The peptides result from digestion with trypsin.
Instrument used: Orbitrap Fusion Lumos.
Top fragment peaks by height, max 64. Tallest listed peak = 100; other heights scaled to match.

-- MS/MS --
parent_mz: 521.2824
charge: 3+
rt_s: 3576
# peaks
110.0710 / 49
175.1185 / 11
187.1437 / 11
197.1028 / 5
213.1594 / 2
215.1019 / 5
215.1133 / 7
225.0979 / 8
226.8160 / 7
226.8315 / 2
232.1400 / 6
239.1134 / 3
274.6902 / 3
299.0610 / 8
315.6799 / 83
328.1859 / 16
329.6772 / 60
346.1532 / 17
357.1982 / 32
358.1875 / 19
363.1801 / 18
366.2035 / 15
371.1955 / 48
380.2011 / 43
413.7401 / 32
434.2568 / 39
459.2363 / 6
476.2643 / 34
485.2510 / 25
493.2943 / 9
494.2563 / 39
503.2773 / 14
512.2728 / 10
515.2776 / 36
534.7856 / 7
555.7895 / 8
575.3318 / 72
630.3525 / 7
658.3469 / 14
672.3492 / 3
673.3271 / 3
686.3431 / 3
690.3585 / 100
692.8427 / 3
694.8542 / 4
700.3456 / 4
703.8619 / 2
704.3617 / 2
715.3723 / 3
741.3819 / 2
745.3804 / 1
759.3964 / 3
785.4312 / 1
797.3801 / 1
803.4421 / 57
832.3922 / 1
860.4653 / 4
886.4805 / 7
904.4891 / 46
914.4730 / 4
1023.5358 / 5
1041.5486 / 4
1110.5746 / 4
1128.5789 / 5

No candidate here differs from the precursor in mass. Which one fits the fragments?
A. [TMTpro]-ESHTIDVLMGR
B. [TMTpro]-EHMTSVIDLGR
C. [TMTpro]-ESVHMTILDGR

The answer is A. The matched b and y ions number 16 for A, 4 for B and 5 for C.

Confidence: very strong, 99%
Assigned peaks: [(110.0710, "imm. H"), (175.1185, "y1"), (197.1028, "int. SH-CO"), (213.1594, "int. VL"), (215.1019, "int. DV"), (215.1133, "y2-NH3"), (225.0979, "int. SH"), (232.1400, "y2"), (239.1134, "int. HT"), (328.1859, "int. IDV"), (329.6772, "b3²⁺"), (346.1532, "y3-NH3"), (363.1801, "y3"), (371.1955, "b4-H2O²⁺"), (380.2011, "b4²⁺"), (434.2568, "b1"), (459.2363, "y4-NH3"), (476.2643, "y4"), (485.2510, "b6-H2O²⁺"), (493.2943, "a2"), (494.2563, "b6²⁺"), (503.2773, "b2-H2O"), (512.2728, "y9-H2O²⁺"), (515.2776, "prec-H2O³⁺"), (534.7856, "b7-H2O²⁺"), (555.7895, "y10-H2O²⁺"), (575.3318, "y5"), (630.3525, "a3"), (658.3469, "b3"), (672.3492, "y6-H2O"), (673.3271, "y6-NH3"), (690.3585, "y6"), (741.3819, "b4-H2O"), (759.3964, "b4"), (785.4312, "y7-H2O"), (803.4421, "y7"), (886.4805, "y8-H2O"), (904.4891, "y8"), (1023.5358, "y9-H2O"), (1041.5486, "y9"), (1110.5746, "y10-H2O"), (1128.5789, "y10")]